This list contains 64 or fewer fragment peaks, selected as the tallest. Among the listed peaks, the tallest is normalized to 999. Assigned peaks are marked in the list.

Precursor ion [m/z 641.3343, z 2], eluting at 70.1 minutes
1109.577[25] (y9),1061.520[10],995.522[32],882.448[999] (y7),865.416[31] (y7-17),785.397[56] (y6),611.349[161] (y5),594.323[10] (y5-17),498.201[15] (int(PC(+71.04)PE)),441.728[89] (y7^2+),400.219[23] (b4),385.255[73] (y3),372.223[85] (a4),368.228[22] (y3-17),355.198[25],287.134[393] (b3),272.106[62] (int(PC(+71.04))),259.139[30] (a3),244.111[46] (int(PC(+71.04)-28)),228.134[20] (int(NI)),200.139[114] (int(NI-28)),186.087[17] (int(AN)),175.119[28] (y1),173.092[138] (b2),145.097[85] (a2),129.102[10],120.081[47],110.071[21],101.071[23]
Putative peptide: TANIPC(+71.04)PEPIR 90%
Formula: C55H92N16O17S | Calculated mass: 1280.6547 Da | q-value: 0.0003 | Taxon: Mus musculus | Order taken from the database: T1-A2, P7-E8, P9-I10

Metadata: Taxonomy: Mus musculus. Cleaved with trypsin. Acquisition instrument: Q Exactive Plus.